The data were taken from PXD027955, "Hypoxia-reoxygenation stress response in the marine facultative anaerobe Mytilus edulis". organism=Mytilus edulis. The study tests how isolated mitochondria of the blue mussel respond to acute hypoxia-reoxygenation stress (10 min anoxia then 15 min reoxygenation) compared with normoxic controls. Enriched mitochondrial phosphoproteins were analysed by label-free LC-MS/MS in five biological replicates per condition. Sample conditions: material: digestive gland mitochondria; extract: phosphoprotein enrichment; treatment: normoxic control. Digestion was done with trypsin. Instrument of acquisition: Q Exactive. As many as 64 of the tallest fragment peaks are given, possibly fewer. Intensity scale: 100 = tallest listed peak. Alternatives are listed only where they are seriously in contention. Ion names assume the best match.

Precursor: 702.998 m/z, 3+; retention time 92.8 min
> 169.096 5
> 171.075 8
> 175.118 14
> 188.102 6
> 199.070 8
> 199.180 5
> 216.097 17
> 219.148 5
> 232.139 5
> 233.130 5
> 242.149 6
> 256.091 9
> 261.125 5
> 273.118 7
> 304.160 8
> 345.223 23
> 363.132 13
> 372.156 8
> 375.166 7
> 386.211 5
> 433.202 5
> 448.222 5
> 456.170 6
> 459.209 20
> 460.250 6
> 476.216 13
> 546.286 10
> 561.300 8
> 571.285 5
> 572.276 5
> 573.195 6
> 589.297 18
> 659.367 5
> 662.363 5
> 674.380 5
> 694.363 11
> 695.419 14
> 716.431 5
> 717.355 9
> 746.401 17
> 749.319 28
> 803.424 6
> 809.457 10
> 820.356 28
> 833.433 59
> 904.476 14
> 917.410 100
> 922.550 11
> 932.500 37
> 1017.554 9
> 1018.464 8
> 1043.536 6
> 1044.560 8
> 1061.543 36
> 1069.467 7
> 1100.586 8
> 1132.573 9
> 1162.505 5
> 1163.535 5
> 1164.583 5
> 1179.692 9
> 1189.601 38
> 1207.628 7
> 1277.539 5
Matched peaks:
175.118,y1+ +R
232.139,y2+ +G
345.223,y3+ +I
460.250,y4+ +D
749.319,y6+ +C(+57.02)E
375.166,y6++
820.356,y7+ +A
917.410,y8+ +P
459.209,y8++
1018.464,y9+ +T
1162.505,y11+ +GS
1277.539,y12+ +D
216.097,b2+ +TN
363.132,b3+ +M(+15.99)
476.216,b4+ +L
589.297,b5+ +L
717.355,b6+ +Q
199.070,b2-NH3+
571.285,b5-H2O+
572.276,b5-NH3+
188.102,a2+
448.222,a4+
561.300,a5+
169.096,int. PA
233.130,int. M(+15.99)L-CO
242.149,int. LQ
261.125,int. M(+15.99)L
573.195,int. PAC(+57.02)ED
Putative peptide: TNM(+15.99)LLQLDGSTPAC(+57.02)EDIGR
Estimated confidence: very high
PTMs: oxidation on M3 and carbamidomethylation on C14
Intensity explained: 48%
Backbone bonds with an ion: 15 of 18
Protein's organism: Mytilus edulis
Precursor neutral mass: 2105.972 Da